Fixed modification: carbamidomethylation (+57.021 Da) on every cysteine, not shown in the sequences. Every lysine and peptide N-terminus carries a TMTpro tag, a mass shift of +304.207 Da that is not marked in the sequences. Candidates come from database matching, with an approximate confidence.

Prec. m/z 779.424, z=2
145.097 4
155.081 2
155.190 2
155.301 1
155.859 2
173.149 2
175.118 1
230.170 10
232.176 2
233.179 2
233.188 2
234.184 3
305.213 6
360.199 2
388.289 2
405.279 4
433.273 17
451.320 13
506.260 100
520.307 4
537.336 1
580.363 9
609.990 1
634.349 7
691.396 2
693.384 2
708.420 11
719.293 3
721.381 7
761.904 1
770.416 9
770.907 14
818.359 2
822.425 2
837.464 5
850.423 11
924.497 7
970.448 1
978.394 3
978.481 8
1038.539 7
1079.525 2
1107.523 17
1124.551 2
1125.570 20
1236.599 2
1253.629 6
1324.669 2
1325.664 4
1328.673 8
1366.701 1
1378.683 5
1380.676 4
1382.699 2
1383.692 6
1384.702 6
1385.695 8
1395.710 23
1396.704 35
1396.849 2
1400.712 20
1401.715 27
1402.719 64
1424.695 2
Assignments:
* 305.213 = tag ion
* 405.279 = a1
* 433.273 = b1
* 451.320 = y1
* 520.307 = b2
* 580.363 = y2
* 634.349 = b3
* 691.396 = y3-NH3
* 693.384 = a4
* 708.420 = y3
* 721.381 = b4
* 770.416 = precursor-H2O++
* 770.907 = precursor-NH3++
* 822.425 = a5
* 837.464 = y4
* 850.423 = b5
* 924.497 = y5
* 978.481 = b6
* 1038.539 = y6
* 1079.525 = a7
* 1107.523 = b7
* 1125.570 = y7
Putative peptide: QSNSEQEK
Confidence: 0.99
Monoisotopic mass: 1556.8291 Da
Explained intensity: 33%
Bonds covered: 7 of 7
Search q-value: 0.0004
Organism: Mus musculus
Measured neutral mass: 1556.833 Da
Order not shown by the fragments: none

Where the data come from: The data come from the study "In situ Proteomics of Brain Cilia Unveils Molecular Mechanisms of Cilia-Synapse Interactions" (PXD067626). The sample was prepared from Mus musculus. Sample conditions: extract: streptavidin-enriched biotinylated proteins; fraction: fraction 1. Digestion was done with trypsin. MS/MS fragmentation: HCD.